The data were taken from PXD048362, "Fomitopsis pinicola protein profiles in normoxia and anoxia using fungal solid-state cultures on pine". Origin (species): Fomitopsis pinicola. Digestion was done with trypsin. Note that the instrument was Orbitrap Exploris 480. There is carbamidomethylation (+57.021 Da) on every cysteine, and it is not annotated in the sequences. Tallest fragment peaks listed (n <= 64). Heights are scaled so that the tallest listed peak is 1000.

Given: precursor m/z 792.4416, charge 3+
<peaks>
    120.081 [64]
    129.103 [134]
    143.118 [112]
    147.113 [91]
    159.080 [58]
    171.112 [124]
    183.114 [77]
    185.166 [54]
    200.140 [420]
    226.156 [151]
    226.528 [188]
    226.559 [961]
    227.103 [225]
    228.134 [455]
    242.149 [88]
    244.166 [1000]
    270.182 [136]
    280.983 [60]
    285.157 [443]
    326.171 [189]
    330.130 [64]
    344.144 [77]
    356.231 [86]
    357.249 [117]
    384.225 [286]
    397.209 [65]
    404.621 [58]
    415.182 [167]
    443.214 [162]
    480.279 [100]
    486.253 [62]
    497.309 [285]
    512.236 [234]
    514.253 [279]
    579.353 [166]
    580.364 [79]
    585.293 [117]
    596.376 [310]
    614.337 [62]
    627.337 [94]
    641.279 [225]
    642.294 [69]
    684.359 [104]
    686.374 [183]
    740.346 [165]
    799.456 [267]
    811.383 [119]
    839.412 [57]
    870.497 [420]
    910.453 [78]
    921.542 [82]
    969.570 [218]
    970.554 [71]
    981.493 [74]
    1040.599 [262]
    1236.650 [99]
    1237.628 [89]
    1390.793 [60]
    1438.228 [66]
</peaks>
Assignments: 147.113 is y1, 244.166 is y2, 357.249 is y3, 686.374 is y6, 799.456 is y7, 870.497 is y8, 969.570 is y9, 1040.599 is y10, 228.134 is b2, 285.157 is b3, 384.225 is b4, 497.309 is b5, 596.376 is b6, 921.542 is b9, 1236.650 is b12, 129.103 is y1-H2O, 226.156 is y2-H2O, 480.279 is b5-NH3, 579.353 is b6-NH3, 200.140 is a2, 356.231 is a4, 143.118 is internal LG-CO, 171.112 is internal LG, 227.103 is internal PE, 242.149 is internal AVA, 270.182 is internal LGV, 326.171 is internal VPE, 330.130 is internal DDV, 344.144 is internal DEV, 397.209 is internal PEVA, 415.182 is internal EVAD, 443.214 is internal IDDV, 512.236 is internal PEVAD, 641.279 is internal PEVADE
Putative peptide: NLGVLVPEVADEVAVAIDDVIPK - very strong, 99%
Modifications: none | Calculated monoisotopic mass: 2374.2995 Da | Explained intensity: 70% | Protein match: Cytochrome P450 (FOMPIDRAFT_1116288, S8EJC1) | Location: 134-156 | Precursor neutral mass: 2374.303 Da | Order taken from the database: N1-L2, P7-V9, A10-E12, D18-V20